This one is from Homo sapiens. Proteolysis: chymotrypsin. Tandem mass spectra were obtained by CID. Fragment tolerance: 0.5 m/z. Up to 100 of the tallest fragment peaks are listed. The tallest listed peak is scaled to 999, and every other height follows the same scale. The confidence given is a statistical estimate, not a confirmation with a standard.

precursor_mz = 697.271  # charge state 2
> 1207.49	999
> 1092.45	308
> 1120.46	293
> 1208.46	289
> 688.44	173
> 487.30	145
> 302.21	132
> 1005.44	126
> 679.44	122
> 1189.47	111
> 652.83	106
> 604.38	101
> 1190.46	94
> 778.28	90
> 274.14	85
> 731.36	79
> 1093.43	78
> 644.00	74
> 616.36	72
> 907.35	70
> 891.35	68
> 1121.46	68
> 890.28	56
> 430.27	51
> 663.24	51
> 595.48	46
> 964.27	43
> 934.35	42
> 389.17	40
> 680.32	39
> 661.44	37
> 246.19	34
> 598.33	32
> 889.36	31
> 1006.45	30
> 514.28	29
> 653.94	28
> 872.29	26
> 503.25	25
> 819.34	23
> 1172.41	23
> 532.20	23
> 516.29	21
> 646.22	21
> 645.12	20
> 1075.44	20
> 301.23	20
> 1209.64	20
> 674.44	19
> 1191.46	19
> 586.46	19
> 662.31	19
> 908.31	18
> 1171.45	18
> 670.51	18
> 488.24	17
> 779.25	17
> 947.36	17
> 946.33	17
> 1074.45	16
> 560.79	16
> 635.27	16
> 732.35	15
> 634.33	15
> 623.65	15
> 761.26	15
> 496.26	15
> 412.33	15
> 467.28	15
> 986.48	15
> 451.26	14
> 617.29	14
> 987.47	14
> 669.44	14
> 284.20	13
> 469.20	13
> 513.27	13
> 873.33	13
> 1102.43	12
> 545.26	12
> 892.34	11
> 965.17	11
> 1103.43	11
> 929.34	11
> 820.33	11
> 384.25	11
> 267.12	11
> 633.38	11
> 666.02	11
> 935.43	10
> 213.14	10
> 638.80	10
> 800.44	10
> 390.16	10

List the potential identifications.
SWDNC(cam)DEGKDPA, confident, 99%

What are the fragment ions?
246.19 -> a2; 274.14 -> b2; 302.21 -> y3; 389.17 -> b3; 390.16 -> b3 isotope; 430.27 -> y4; 487.30 -> y5; 488.24 -> y5 isotope; 503.25 -> b4; 598.33 -> y6-H2O; 604.38 -> b10++; 616.36 -> y6; 617.29 -> y6 isotope; 646.22 -> b5-NH3; 652.83 -> b11++; 663.24 -> b5; 688.44 -> precursor-H2O++; 731.36 -> y7; 732.35 -> y7 isotope; 778.28 -> b6; 779.25 -> b6 isotope; 889.36 -> b7-H2O; 890.28 -> b7-NH3; 891.35 -> y8; 892.34 -> y8 isotope; 907.35 -> b7; 908.31 -> b7 isotope; 964.27 -> b8; 965.17 -> b8 isotope; 1005.44 -> y9; 1006.45 -> y9 isotope; 1075.44 -> b9-NH3; 1092.45 -> b9; 1093.43 -> b9 isotope; 1120.46 -> y10; 1121.46 -> y10 isotope; 1189.47 -> b10-H2O; 1207.49 -> b10; 1208.46 -> b10 isotope

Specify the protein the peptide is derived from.
Ganglioside GM2 activator (GM2A, P17900), residues 35 to 46.

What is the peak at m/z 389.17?
Identity of m/z 389.17: b3 - the first 3 residues (SWD), charge 1+.